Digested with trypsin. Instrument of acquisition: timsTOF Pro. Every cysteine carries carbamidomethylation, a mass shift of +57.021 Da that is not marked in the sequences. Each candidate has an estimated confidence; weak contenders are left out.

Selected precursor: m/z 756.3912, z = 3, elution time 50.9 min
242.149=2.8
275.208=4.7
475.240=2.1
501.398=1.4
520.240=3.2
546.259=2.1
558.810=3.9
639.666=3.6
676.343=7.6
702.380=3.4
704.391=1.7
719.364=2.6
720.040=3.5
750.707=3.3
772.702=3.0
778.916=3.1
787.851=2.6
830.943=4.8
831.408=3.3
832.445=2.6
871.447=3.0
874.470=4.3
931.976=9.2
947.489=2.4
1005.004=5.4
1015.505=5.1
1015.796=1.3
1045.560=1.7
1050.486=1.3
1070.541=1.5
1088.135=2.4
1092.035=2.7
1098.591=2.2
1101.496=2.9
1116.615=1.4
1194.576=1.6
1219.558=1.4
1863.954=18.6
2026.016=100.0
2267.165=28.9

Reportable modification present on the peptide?
Yes: deamidation on N4.

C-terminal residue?
K = lysine.

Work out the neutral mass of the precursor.
Neutral mass: 2266.152 Da; formula: (m/z − 1.00728) × 3.

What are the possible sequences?
  LQYN(deam)SGSISSLAVNQTEAQKK [0.99]

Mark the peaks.
242.149 b2; 275.208 y2; 520.240 b4; 558.810 y10++; 702.380 y13++; 704.391 y6; 750.707 p-NH3+++; 830.943 y16++; 832.445 y7; 874.470 y17++; 931.976 y18++; 1005.004 y19-NH3++; 1045.560 y9; 1098.591 y10-H2O; 1116.615 y10; 2026.016 y19; 2267.165 p